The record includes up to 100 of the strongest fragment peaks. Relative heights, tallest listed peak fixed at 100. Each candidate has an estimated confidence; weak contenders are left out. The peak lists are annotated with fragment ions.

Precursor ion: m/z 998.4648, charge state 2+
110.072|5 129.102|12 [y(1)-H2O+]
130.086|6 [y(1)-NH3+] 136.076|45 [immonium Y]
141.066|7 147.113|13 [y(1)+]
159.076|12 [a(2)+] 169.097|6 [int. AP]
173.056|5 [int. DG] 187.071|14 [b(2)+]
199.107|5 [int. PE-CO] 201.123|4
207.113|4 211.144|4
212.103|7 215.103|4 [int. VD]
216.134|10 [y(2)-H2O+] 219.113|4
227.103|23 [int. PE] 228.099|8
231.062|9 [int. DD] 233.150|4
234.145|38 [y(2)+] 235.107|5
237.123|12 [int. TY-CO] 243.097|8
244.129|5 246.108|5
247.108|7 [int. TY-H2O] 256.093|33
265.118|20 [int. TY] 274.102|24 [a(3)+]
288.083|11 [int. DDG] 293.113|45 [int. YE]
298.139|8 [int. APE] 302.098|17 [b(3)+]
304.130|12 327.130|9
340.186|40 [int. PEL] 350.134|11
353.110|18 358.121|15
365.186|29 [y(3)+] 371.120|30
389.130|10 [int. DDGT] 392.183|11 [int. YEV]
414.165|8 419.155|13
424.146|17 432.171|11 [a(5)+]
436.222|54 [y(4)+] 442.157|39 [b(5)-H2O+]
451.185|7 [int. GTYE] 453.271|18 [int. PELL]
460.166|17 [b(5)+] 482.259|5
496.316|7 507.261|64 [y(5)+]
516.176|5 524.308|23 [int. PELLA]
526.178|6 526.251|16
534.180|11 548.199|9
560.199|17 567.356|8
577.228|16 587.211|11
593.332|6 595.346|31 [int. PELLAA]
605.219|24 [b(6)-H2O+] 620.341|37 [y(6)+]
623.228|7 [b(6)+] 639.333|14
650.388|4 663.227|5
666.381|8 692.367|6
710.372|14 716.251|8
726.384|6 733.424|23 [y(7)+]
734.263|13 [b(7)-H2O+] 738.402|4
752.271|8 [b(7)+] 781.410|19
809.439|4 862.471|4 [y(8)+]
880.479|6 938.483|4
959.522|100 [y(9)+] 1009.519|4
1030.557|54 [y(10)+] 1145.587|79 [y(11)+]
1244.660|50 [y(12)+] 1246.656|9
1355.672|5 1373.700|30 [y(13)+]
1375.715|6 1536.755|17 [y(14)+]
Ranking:
- ADDGTYEVDAPELLAAMSK	high
Mods: none
Molecular formula: C85H134N20O33S
Matched intensity: 71%
Protein: Uncharacterized protein LOC118280922 isoform X4 (LOC118280922, A0A9R0F1B4)
Measured neutral mass: 1994.915 Da

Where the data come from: Species listed for the study: Spodoptera frugiperda and Trichoplusia ni. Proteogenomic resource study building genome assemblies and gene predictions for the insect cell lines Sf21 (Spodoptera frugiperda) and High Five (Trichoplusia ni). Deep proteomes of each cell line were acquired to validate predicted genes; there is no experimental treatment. Recorded for this sample: strain: Sf21; material: cells; extract: tryptic peptides, high pH reversed-phase prefractionated; method: MaxQuant Andromeda peak list, HCD FTMS. Proteins were proteolysed with trypsin. Multiply charged fragments may be listed at their singly charged m/z, since the data were charge-deconvoluted.